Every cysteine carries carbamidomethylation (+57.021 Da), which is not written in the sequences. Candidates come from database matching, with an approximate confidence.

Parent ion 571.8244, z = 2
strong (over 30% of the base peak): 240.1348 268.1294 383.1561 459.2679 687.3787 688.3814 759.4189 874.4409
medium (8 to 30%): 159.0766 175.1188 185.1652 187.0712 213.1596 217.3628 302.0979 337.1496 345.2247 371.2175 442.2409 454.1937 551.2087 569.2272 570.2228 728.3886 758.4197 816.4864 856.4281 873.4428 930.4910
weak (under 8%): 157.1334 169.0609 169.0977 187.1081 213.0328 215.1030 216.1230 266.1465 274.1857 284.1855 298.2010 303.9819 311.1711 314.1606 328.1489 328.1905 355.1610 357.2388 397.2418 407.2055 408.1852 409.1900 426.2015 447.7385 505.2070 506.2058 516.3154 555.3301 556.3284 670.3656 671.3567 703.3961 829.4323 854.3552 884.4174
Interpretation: VLTTPDLEVR (prob. 0.90)
Molecular formula: C50H87N13O17; Calculated monoisotopic mass: 1141.6343 Da; Precursor error: -0.0 ppm; Intensity explained: 11%; Bond coverage: 6 of 9; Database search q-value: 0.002; Precursor neutral mass: 1141.634 Da; Order not fixed by the main ion series: V1-L2, P5-D6, L7-E8
Fragment matches:
  175.1188 y1
  930.4910 y8
  728.3886 y6
  185.1652 a2
  213.1596 b2
  829.4323 y7
  516.3154 y4
  397.2418 b4-18
  274.1857 y2

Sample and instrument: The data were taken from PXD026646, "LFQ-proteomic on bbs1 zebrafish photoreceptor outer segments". Biological source: Danio rerio. The sample was digested using trypsin. The instrument in this experiment was Q Exactive HF; ions were fragmented by HCD.